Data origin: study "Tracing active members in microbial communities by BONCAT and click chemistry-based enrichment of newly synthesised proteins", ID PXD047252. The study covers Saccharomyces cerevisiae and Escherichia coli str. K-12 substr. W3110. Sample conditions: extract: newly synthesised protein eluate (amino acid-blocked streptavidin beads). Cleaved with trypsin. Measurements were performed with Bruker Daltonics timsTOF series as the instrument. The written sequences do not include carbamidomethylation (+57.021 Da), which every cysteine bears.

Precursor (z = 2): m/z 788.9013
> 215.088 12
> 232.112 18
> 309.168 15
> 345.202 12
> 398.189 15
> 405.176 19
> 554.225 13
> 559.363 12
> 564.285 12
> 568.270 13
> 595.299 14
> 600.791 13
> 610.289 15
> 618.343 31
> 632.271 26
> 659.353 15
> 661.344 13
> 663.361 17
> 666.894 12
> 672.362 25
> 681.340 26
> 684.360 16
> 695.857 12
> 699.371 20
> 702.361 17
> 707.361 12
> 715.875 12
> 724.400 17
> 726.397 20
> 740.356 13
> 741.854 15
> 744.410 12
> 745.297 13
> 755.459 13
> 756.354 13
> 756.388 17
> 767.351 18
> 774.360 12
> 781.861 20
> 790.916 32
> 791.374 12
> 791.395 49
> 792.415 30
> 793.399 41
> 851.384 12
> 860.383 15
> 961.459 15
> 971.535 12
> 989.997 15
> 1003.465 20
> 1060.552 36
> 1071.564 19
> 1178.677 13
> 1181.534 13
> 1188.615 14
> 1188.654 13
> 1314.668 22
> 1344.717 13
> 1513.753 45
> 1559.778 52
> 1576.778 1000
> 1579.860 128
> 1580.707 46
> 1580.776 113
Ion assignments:
ion	m/z
y6	618.343
y10	1060.552
y11 +K	1188.654
y12^2 +E	659.353
b5	632.271
b7 +ID	860.383
a2	232.112
Candidate sequences: {"CVEKDIDVAAESLK": 0.90}
Modifications: only the fixed ones | Molecular formula: C66H113N17O25S | Calculated mass: 1575.7814 Da | Precursor mass error: +4.2 ppm | Cleavages seen: 6 of 13 | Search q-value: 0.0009 | Organism: Escherichia coli | Residues whose order the peaks leave open: C1-V2, I6-D7, A9-K14